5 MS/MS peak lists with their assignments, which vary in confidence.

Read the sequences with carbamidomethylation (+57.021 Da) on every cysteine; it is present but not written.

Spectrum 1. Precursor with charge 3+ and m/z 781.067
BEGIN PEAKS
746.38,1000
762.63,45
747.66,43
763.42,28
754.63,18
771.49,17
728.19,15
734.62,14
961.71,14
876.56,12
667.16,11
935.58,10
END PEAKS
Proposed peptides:
1) LKVYIEACANEEQRASFLAK with an M+1 precursor, 20%
2) LKVYIEACAN[+0.9840]EEQRASFLAK, 15%
The extra dalton could be deamidation or an isotope peak.
Precursor neutral mass: 2340.179 Da (M+1 peak)
Ions assigned for the first candidate: 746.38 (b6) | 762.63 (y13^2+)

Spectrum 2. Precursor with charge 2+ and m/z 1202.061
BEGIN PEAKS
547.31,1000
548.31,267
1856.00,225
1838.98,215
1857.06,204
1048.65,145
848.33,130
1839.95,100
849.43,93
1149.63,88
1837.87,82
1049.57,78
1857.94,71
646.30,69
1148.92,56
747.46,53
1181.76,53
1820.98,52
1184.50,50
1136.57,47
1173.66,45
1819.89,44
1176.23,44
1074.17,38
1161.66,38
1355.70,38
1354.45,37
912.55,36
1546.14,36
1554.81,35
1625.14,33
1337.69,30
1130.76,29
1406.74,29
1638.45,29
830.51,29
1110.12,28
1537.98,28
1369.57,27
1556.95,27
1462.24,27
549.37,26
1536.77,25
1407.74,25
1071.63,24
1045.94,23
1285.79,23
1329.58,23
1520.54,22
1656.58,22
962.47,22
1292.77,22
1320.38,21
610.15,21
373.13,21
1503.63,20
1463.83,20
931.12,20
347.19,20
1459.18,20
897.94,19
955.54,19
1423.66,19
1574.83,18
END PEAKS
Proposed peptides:
1) NFISSNDAFNMLSLTTVPCDR with an M+1 precursor, 99%
Intensity explained: 67% | Bonds covered: 9 of 20 | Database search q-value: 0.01 | Precursor neutral mass: 2402.107 Da (M+1 peak)
Ions assigned: 547.31 (y4) | 548.31 (y4 M+1) | 1856.00 (b17) | 1838.98 (b17-NH3) | 1857.06 (b17 M+1) | 1048.65 (y9) | 848.33 (y7) | 1839.95 (b17-NH3 M+1) | 849.43 (b8) | 1837.87 (b17-H2O) | 1049.57 (y9 M+1) | 747.46 (y6) | 1161.66 (y10) | 1554.81 (b14) | 1337.69 (b12-NH3) | 1406.74 (y12) | 830.51 (y7-H2O) | 549.37 (b5) | 1407.74 (y12 M+1) | 1292.77 (y11) | 347.19 (a3) | 1423.66 (b13-H2O)

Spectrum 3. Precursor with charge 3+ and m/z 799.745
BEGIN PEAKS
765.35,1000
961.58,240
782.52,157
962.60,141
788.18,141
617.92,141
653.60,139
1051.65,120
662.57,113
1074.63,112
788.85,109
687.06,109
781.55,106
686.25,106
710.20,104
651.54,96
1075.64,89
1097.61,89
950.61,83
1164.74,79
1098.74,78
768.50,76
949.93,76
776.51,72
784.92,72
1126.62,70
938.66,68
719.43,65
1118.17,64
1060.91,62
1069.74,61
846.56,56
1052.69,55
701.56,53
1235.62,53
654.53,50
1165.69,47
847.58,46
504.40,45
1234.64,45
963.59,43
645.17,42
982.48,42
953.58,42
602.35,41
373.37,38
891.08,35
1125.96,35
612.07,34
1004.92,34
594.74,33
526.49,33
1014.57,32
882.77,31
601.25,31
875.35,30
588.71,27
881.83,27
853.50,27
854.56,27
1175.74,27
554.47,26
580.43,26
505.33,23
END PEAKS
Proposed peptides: no peptide assigned
Precursor neutral mass: 2396.213 Da

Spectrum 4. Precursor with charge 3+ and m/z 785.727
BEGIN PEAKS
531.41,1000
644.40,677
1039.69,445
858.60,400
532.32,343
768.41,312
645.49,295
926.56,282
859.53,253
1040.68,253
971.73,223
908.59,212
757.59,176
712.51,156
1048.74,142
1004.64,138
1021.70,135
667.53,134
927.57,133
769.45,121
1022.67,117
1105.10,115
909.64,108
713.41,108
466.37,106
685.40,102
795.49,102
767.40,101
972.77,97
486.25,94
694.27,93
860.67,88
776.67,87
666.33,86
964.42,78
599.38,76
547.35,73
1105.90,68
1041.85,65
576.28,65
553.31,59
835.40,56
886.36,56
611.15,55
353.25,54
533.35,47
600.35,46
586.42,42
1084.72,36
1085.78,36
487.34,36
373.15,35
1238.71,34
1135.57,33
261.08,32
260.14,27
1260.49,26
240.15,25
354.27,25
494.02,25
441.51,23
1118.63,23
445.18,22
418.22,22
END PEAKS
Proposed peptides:
1) SNSELLSEMNNDISMFGILLK, 99%
Intensity explained: 47% | Bonds covered: 8 of 20 | Precursor neutral mass: 2354.159 Da | Specificity: one end was not made by the enzyme
Ions assigned: 531.41 (b5) | 644.40 (b6) | 1039.69 (b19-H2O^2+) | 532.32 (b5 M+1) | 645.49 (b6 M+1) | 926.56 (b17-H2O^2+) | 908.59 (y8) | 1048.74 (b19^2+) | 1004.64 (y9-NH3) | 1021.70 (y9) | 1105.10 (b20^2+) | 909.64 (y8 M+1) | 553.31 (b10^2+) | 260.14 (y2) | 418.22 (b4)

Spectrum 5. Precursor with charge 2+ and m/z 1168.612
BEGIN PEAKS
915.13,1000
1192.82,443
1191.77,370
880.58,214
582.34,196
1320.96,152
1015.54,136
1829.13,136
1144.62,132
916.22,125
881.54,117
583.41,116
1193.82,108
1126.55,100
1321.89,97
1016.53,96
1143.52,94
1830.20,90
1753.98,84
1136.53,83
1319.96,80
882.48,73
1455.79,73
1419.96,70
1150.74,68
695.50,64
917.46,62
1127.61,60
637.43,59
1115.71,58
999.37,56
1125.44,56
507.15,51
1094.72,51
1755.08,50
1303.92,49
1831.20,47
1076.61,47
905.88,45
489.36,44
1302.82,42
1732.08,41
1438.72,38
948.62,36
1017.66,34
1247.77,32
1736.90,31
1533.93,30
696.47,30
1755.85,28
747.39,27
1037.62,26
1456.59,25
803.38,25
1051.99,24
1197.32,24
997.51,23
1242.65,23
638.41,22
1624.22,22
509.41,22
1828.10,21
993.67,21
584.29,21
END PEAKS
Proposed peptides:
1) SM[+15.9949]SGQPPTNVQ[+0.9840]PTIGQLPQLPK with an M+1 precursor, 80%
2) SM[+15.9949]SGQPPTN[+0.9840]VQPTIGQLPQLPK with an M+1 precursor, 10%
Precursor neutral mass: 2335.209 Da (M+1 peak)
Ions assigned for the first candidate: 915.13 (y17^2+) | 1191.77 (y11) | 880.58 (y8) | 582.34 (y5) | 1320.96 (y12) | 1015.54 (b10) | 1829.13 (y17) | 1144.62 (b11) | 881.54 (y8 M+1) | 1126.55 (b11-H2O) | 1321.89 (y12 M+1) | 1016.53 (b10 M+1) | 1830.20 (y17 M+1) | 1753.98 (b17) | 1455.79 (b14) | 1419.96 (y13) | 695.50 (y6) | 1115.71 (y21-H2O^2+) | 507.15 (b5) | 1094.72 (y10) | 1755.08 (b17 M+1) | 1303.92 (y12-NH3) | 489.36 (b5-H2O) | 1302.82 (y12-H2O) | 1732.08 (y16) | 1438.72 (b14-NH3) | 1736.90 (b17-NH3) | 1533.93 (y14) | 696.47 (y6 M+1) | 1456.59 (b14 M+1) | 997.51 (b10-H2O) | 993.67 (y9)

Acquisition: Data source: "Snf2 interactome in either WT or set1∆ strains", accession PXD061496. Organism(s): Saccharomyces cerevisiae. The study asks whether the histone H3K4 methyltransferase complex SET1C/COMPASS interacts with and methylates the SWI/SNF remodeler subunit Snf2 in vivo. GFP-tagged Snf2 was affinity-purified with GFP nanobodies from wild-type and set1 deletion yeast strains (three biological replicates each, plus untagged controls), and co-purifying proteins and modifications were identified by LC-MS/MS. The proteins had been digested by trypsin. Spectrometer: Orbitrap Fusion. MS2 resolution: low (0.5 m/z tolerance).